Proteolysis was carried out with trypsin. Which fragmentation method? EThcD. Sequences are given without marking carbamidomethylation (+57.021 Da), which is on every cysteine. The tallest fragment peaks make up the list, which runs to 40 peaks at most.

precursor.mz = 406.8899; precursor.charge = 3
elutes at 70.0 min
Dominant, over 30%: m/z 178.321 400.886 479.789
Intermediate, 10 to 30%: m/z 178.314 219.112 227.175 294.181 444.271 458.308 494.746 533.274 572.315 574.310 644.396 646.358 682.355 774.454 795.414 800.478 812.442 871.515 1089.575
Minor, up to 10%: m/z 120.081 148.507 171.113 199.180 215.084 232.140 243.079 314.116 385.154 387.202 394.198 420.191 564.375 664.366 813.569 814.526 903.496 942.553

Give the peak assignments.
{"internal LL-28": 199.180, "internal LL": 227.175, "b2-18": 243.079, "b3-18": 314.116, "b4-18": 385.154, "internal MAAL": 387.202, "parent-18^3+": 400.886, "c4": 420.191, "y7^2+": 444.271, "y8^2+": 479.789, "c5": 533.274, "y4-18": 572.315, "z4": 574.310, "c6": 646.358, "c7": 774.454, "z6": 800.478, "z7": 871.515, "c8": 903.496, "z8": 942.553, "c9": 1089.575}

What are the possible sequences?
EMAALLKEWK
Match confidence: firm, 99%

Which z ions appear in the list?
z4, z6, z7 and z8.